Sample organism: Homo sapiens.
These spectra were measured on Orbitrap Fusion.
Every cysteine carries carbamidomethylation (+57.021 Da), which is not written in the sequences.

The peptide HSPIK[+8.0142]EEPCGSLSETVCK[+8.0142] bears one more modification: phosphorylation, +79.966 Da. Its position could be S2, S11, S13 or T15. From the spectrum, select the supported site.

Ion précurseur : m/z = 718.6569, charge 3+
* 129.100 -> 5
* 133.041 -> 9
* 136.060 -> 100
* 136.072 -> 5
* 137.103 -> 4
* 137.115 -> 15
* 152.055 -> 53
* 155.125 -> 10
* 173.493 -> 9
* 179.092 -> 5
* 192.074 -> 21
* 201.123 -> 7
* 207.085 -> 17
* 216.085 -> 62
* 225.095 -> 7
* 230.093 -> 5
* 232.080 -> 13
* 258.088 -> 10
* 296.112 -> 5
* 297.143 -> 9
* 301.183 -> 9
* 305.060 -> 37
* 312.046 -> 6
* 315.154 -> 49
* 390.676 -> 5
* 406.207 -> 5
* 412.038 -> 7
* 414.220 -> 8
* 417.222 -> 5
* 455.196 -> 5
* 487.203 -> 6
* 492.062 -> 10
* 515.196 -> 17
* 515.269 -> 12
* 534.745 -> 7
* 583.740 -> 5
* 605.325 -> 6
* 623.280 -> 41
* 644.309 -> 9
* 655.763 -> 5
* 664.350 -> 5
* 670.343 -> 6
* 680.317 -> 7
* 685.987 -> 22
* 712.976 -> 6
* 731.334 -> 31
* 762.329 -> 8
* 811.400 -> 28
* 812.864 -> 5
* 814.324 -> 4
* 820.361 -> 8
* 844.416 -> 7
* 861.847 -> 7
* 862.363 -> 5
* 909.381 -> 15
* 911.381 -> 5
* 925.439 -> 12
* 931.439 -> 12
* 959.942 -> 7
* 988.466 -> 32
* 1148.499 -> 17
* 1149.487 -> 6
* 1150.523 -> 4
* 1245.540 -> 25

Evidence: b2 at 305.060, y11 2+ at 623.280 and y9 at 988.466. Fits S2. Does not fit S11. Checked against b2 at 305.060, y11 2+ at 623.280 and y9 at 988.466: S2 fits, no fit for S13. For b2 at 305.060, y11 2+ at 623.280 and y9 at 988.466, S2 gives a match and placement on T15 gives none. The modification lies on S2, hence HS[+79.9663]PIK[+8.0142]EEPCGSLSETVCK[+8.0142].

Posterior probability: 99%
Peak assignments:
  315.154 y2
  623.280 y11 2+
  305.060 b2
  988.466 y9
  731.334 y6
  811.400 b7-H3PO4
  1245.540 y11
  685.987 precursor-H3PO4 3+
  1148.499 y10
  207.085 b2-H3PO4
  515.196 b4
  909.381 b7
  137.115 y1-H2O
  515.269 y4
  931.439 y8
  925.439 y16 2+
  258.088 PC internal
  155.125 y1
  644.309 y5
  297.143 y2-H2O
  133.041 C(cam) immonium
  414.220 y3
  762.329 b6-H2O
  844.416 y7
  861.847 b15-H2O 2+
  201.123 SL internal
  534.745 b9-H3PO4 2+
  959.942 y17-H3PO4 2+
  487.203 a4
  605.325 PIK[+8.0142]EE internal
  712.976 precursor-NH3 3+
  1149.487 y10 13C
  911.381 b16-H2O 2+
  455.196 b7 2+
  862.363 b15-NH3 2+
  230.093 PC-CO internal
  406.207 b7-H3PO4 2+
  417.222 b4-H3PO4
  390.676 b6 2+
  655.763 b11 2+
  583.740 b9 2+